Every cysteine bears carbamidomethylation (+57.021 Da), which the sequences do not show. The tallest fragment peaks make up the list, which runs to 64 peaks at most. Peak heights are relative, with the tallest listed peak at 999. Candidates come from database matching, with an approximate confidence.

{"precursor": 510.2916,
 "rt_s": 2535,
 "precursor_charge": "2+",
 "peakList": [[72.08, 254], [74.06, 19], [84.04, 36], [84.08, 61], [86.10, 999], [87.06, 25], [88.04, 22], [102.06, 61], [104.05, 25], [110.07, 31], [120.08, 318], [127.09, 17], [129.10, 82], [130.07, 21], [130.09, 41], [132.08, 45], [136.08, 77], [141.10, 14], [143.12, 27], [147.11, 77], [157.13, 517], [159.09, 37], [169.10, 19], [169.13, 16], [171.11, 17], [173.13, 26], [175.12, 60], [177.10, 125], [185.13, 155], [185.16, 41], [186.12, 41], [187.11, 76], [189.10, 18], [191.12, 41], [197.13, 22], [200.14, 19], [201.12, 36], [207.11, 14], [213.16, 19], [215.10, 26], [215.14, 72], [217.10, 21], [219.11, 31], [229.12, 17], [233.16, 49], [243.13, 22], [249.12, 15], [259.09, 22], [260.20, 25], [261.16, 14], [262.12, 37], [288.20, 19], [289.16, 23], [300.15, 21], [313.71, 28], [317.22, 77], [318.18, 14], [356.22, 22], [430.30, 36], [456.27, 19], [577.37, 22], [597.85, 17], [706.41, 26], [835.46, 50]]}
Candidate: ALEEFLGLK (almost certain, 99%)
Mods: none; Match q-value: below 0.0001; Taxon: Aliivibrio salmonicida
Peaks accounted for: 147.11 y1, 260.20 y2, 317.22 y3, 430.30 y4, 577.37 y5, 706.41 y6, 835.46 y7, 185.13 b2, 129.10 y1-H2O, 130.09 y1-NH3, 157.13 a2, 143.12 internal LG-CO, 171.11 internal LG, 215.14 internal LE-CO, 233.16 internal FL-CO, 243.13 internal LE, 259.09 internal EE, 261.16 internal FL, 318.18 internal FLG, 84.04 imm E-H2O, 84.08 imm K-NH3, 86.10 imm L/I, 102.06 imm E, 120.08 imm F

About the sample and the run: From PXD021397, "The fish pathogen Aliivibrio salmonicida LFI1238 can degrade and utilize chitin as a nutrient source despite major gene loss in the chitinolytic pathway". Sample: Aliivibrio salmonicida LFI1238. The sample: strain: LFI1238; medium: minimal medium with 1% beta-chitin as sole carbon source; time: mid-exponential phase. Protein digestion was performed with trypsin. Instrument: Q Exactive; fragmentation: HCD.